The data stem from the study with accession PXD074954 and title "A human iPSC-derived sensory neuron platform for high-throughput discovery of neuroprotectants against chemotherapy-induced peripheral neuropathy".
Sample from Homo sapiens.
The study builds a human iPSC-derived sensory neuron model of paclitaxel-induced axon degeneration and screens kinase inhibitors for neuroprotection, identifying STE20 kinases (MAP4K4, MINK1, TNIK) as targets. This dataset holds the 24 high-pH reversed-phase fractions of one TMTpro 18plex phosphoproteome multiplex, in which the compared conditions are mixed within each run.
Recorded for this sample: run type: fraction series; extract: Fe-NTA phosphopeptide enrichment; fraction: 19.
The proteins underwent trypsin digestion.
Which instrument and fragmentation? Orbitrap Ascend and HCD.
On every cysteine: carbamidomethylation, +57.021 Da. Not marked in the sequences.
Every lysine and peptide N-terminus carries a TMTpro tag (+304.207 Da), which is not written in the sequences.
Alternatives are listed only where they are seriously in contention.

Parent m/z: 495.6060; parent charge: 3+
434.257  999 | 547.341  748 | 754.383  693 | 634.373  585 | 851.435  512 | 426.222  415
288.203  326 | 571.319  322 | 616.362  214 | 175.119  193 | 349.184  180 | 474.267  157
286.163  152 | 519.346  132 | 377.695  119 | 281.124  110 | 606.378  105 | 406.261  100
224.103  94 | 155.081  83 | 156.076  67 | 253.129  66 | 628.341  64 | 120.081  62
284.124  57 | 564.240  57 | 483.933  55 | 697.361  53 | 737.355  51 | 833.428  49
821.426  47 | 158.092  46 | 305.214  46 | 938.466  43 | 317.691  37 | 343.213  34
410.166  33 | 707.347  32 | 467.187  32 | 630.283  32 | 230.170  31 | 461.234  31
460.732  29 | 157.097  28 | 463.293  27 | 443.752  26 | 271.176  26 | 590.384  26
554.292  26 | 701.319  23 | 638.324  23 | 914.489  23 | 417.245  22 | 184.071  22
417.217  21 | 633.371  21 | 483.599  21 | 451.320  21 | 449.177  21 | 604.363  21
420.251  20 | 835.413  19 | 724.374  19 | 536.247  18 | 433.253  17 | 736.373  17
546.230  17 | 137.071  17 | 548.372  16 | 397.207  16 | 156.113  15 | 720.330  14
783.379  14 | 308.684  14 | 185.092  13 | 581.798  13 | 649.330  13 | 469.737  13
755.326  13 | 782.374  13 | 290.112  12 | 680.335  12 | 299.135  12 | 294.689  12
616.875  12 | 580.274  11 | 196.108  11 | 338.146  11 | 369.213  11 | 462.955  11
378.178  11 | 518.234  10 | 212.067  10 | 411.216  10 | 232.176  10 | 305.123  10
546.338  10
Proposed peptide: EISPGS(-h2o)GPGEIR
Reliability: probable
Competing matches: none
Elemental formula: C58[13C]7H106N16[15N]2O21 | Calculated mass: 1483.7955 Da | Mass error: +0.4 ppm | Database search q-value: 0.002 | From protein: Band 4.1-like protein 2 (EPB41L2, O43491) | Location: 713-724 | Measured neutral mass: 1483.796 Da | Stretches of unproven order: none
Marked peaks: [(175.119, "y1"), (288.203, "y2"), (417.245, "y3"), (474.267, "y4"), (571.319, "y5"), (286.163, "y5 2+"), (628.341, "y6"), (697.361, "y7"), (349.184, "y7 2+"), (754.383, "y8"), (377.695, "y8 2+"), (851.435, "y9"), (426.222, "y9 2+"), (938.466, "y10"), (469.737, "y10 2+"), (434.257, "b1"), (547.341, "b2"), (634.373, "b3"), (914.489, "b7"), (158.092, "y1-NH3"), (271.176, "y2-NH3"), (554.292, "y5-NH3"), (680.335, "y7-NH3"), (736.373, "y8-H2O"), (737.355, "y8-NH3"), (833.428, "y9-H2O"), (417.217, "y9-H2O 2+"), (460.732, "y10-H2O 2+"), (616.362, "b3-H2O"), (406.261, "a1"), (519.346, "a2"), (606.378, "a3"), (155.081, "internal PG"), (157.097, "internal SP-CO"), (184.071, "internal GS(-h2o)G"), (185.092, "internal SP"), (224.103, "internal PGS(-h2o)"), (281.124, "internal PGS(-h2o)G"), (284.124, "internal PGE"), (378.178, "internal PGS(-h2o)GP"), (397.207, "internal PGEI"), (305.214, "tag ion"), (461.234, "y10-H2O 2+ isotope")]